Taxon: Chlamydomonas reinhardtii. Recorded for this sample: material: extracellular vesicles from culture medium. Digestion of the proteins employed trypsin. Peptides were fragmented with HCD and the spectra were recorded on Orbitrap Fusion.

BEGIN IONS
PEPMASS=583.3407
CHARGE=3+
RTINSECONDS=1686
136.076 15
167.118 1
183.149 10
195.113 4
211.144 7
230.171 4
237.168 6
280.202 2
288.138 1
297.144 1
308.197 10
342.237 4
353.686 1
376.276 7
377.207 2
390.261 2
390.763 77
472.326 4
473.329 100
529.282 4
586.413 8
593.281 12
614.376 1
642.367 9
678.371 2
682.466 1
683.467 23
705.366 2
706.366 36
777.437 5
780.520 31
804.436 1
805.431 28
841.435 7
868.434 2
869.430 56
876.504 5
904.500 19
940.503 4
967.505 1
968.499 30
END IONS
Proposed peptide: (+229.16)-M(+15.99)SELYVPPIPK(+229.16)
Assignment confidence: 99%
PTMs: a TMT 6/10/11-plex tag on the N-terminus, oxidation on M1 and a TMT 6/10/11-plex tag on K11 | Calculated monoisotopic mass: 1746.9996 Da | Matched intensity: 94% | Bond coverage: 9 of 10 | Taxon: Chlamydomonas reinhardtii | Measured neutral mass: 1747.000 Da
Explained peaks:
376.276,y1
473.329,y2
237.168,y2++
586.413,y3
683.467,y4
342.237,y4++
780.520,y5
390.763,y5++
377.207,b1
593.281,b3
706.366,b4
869.430,b5
968.499,b6
529.282,b3-CH4SO
642.367,b4-CH4SO
805.431,b5-CH4SO
904.500,b6-CH4SO
678.371,a4
841.435,a5
940.503,a6
167.118,internal PP-CO
183.149,internal PI-CO
195.113,internal PP
211.144,internal PI
308.197,internal PPI
136.076,Y immonium
230.171,tag ion